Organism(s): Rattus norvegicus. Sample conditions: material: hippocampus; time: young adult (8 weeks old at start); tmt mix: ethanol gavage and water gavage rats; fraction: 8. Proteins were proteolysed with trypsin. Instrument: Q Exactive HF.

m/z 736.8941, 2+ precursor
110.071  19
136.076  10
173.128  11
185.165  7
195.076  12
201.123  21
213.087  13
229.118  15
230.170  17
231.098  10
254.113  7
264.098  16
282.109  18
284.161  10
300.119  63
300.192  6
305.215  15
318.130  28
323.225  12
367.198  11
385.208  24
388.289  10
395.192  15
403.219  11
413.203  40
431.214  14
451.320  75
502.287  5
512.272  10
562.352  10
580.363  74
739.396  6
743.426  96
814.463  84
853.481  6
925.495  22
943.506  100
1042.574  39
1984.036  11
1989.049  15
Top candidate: ETSLVEAYEK[TMTpro] - 99%
Modified residues: a TMTpro tag on K10; Chemical formula: C59[13C]7H106N12[15N]2O23; Backbone bonds with an ion: 8 of 9; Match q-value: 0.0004; Protein's organism: Rattus norvegicus; Observed mass: 1471.774 Da; Order taken from the database: E1-T2
Matched peaks:
451.320	y1
580.363	y2
743.426	y3
814.463	y4
943.506	y5
1042.574	y6
231.098	b2
318.130	b3
431.214	b4
562.352	y2-H2O
925.495	y5-H2O
213.087	b2-H2O
300.119	b3-H2O
413.203	b4-H2O
512.272	b5-H2O
403.219	a4
173.128	internal SL-CO
201.123	internal SL
229.118	internal VE
300.192	internal SLV
136.076	Imm-Y
305.215	intact tag